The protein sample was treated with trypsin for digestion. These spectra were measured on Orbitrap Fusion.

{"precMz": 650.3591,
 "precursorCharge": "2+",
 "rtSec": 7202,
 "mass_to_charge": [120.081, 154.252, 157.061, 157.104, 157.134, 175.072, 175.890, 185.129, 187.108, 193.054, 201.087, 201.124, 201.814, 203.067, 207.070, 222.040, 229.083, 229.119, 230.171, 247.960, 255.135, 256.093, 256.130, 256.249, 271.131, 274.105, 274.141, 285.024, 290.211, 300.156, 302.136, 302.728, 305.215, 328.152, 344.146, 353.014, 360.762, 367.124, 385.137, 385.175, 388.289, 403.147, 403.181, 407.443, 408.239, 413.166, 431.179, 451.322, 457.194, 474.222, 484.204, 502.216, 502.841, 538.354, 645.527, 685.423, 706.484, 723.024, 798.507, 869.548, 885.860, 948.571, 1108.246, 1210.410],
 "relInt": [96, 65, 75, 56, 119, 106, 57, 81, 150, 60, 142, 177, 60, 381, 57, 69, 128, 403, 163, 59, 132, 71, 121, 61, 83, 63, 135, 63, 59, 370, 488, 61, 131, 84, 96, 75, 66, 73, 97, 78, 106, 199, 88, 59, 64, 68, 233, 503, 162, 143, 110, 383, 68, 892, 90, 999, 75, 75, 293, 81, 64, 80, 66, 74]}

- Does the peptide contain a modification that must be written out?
  Yes. Mods: a TMTpro tag on K9.

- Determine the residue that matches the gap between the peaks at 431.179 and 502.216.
  That is a gap of 71.037, so it matches alanine (A) (residue mass 71.037).

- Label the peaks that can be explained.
  451.322 -> y1; 538.354 -> y2; 685.423 -> y3; 798.507 -> y4; 869.548 -> y5; 203.067 -> b2; 302.136 -> b3; 431.179 -> b4; 502.216 -> b5; 413.166 -> b4-H2O; 484.204 -> b5-H2O; 175.072 -> a2; 274.141 -> a3; 403.181 -> a4; 474.222 -> a5; 157.134 -> internal AI-CO; 185.129 -> internal AI; 201.087 -> internal EA; 201.124 -> internal VE-CO; 229.119 -> internal VE; 300.156 -> internal VEA; 344.146 -> internal DVE; 120.081 -> imm(F); 305.215 -> intact tag

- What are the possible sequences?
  {"SDVEAIFSK(tmtpro)": 0.99}

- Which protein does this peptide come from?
  Heterogeneous nuclear ribonucleoproteins C1/C2 (Hnrnpc, Q9Z204), residues 31 to 39.